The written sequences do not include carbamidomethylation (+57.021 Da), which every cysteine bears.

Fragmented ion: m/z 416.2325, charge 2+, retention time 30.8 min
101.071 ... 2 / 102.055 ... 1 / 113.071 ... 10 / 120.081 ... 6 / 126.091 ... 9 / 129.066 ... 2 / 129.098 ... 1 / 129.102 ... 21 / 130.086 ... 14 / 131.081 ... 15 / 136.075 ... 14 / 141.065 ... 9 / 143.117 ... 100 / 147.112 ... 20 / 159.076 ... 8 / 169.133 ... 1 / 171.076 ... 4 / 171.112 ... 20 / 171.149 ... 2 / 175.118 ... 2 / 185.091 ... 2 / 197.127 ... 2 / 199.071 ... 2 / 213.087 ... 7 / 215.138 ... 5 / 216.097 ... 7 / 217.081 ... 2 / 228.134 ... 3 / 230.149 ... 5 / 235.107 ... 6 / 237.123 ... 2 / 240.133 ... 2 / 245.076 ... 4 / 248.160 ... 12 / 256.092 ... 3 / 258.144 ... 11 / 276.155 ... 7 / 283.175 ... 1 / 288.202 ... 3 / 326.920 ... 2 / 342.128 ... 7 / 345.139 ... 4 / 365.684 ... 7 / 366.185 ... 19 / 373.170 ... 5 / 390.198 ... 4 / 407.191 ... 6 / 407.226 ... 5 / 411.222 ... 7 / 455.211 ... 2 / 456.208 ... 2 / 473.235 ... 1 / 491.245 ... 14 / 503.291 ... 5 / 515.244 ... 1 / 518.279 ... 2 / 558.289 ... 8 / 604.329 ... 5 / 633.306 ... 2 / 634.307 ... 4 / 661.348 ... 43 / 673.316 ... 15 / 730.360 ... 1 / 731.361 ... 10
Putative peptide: GIGITNEK
Posterior probability: 99%
Mods: none
Calculated monoisotopic mass: 830.4498 Da
Precursor mass error: +0.8 ppm
Bond coverage: 6 of 7
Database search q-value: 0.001
Species: Brugia malayi
Order taken from the database: G1-I2
Peak assignments: imm E (102.06), y1-H2O+ (129.10), y1-NH3+ (130.09), a2+ (143.12), y1+ (147.11), b2+ (171.11), int IT-H2O (197.13), int IT (215.14), int TN (216.10), b3+ (228.13), y4-H2O++ (237.12), y2-H2O+ (258.14), y2+ (276.16), int TNE (345.14), y3-NH3+ (373.17), y3+ (390.20), precursor-H2O++ (407.23), y4-H2O+ (473.24), y4+ (491.25), y5+ (604.33), y6+ (661.35)

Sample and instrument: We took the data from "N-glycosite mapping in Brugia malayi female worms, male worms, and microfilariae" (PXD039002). Source species: Brugia malayi. Recorded for this sample: material: whole worms; time: adult female; treatment: PNGase F deglycosylation in 18O water; extract: total tryptic peptides (no enrichment). The digestion used trypsin. Note that the data were acquired on Q Exactive with HCD fragmentation.